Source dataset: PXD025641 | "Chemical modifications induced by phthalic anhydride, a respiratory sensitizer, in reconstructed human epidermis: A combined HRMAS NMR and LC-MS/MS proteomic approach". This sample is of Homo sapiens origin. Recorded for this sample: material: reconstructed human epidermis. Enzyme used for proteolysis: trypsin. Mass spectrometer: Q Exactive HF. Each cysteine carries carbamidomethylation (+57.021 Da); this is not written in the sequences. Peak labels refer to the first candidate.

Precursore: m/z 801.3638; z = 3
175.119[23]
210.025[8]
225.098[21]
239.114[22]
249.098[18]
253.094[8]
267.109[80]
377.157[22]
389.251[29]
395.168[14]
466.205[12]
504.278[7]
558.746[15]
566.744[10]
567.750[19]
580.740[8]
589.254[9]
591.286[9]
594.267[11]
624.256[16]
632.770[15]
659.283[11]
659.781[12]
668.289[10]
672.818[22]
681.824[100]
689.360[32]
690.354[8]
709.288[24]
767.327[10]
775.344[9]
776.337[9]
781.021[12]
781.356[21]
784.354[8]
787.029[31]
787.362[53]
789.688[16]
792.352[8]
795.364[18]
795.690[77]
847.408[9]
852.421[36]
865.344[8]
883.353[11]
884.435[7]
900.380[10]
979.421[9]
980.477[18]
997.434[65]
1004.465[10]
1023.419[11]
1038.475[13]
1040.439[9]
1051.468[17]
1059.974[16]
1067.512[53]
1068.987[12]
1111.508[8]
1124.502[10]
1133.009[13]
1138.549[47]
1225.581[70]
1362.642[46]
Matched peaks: y(1) (175.119), int. HS (225.098), a(2) (239.114), b(2)-H2O (249.098), b(2) (267.109), b(3)-H2O (377.157), y(3) (389.251), b(3) (395.168), b(4) (466.205), y(4) (504.278), b(10)-NH3 2+ (580.740), b(10) 2+ (589.254), b(5) (594.267), b(11)-NH3 2+ (624.256), b(11) 2+ (632.770), b(12)-H2O 2+ (659.283), b(12)-H2O 2+ isotope (659.781), b(12) 2+ (668.289), y(12)-H2O 2+ (672.818), y(12) 2+ (681.824), y(6) (689.360), b(6) (709.288), b(14)-NH3 2+ (767.327), precursor-H2O 3+ (795.364), precursor-NH3 3+ (795.690), y(7) (852.421), b(8)-H2O (865.344), b(8) (883.353), y(8) (980.477), y(18) 2+ (1004.465), b(9)-NH3 (1023.419), b(9) (1040.439), y(19)-NH3 2+ (1059.974), y(9) (1067.512), y(20)-NH3 2+ (1124.502), y(20) 2+ (1133.009), y(10) (1138.549), y(11) (1225.581), y(12) (1362.642)
Possible sequences:
- HEQAQDSSR[+0.9840]HSASQYGQDTIR - 0.90
PTMs: citrullination on R9 | Theoretical neutral mass: 2401.0643 Da | Bonds covered: 17 of 20 | From protein: Filaggrin (FLG, P20930) | Location: 3091-3111 | Organism: Homo sapiens | Order not fixed by the main ion series: G16-Q17, T19-I20